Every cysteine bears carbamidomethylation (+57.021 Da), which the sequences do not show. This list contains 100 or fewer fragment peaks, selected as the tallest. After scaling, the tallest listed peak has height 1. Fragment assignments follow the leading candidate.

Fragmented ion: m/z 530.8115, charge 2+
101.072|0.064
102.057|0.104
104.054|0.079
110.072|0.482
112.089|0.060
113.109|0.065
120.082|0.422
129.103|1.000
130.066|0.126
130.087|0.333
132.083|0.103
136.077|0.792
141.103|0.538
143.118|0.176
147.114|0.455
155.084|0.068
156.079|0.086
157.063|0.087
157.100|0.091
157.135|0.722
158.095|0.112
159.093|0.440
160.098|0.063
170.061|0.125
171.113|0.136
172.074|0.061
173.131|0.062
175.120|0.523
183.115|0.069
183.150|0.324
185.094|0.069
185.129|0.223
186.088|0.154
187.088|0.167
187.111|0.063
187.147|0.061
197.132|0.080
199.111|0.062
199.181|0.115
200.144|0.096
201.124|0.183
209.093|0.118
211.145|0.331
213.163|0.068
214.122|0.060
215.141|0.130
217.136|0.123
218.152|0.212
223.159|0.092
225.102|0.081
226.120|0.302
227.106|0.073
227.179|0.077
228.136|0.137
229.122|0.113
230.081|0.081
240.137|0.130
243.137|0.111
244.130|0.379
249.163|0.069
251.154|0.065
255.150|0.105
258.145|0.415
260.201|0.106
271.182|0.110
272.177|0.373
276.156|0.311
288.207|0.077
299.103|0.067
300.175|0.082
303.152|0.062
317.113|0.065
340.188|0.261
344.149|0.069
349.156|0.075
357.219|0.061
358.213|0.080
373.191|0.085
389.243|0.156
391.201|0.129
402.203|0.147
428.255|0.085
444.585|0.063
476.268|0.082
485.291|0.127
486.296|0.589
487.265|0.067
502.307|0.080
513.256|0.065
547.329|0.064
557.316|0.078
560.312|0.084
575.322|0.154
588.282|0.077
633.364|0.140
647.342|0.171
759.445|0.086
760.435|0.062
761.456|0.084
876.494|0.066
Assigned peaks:
y1 147.11
y2 276.16
y3 389.24
y4 486.30
y5 633.36
y6 761.46
y7 876.49
b2 185.13
b4 428.26
b5 575.32
y1-H2O 129.10
y1-NH3 130.09
y2-H2O 258.15
b5-H2O 557.32
a2 157.14
a5 547.33
PLE internal 340.19
FPL internal 358.21
DKF internal 391.20
immonium E 102.06
immonium F 120.08
Peptide candidates:
1. ALDKFPLEK (confidence 99%)
Formula: C50H81N11O14 | Calculated monoisotopic mass: 1059.5964 Da | Precursor error: +11.3 ppm | Bonds covered: 7 of 8 | Neutral mass: 1059.608 Da | Cleavage: one end was not made by the enzyme

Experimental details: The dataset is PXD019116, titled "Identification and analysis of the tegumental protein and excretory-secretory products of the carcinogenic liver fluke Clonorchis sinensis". Species in the dataset: Rattus norvegicus and Clonorchis sinensis. The sample: time: adult stage. Peptides were generated by digestion with trypsin. Spectra were acquired on LTQ Orbitrap Elite.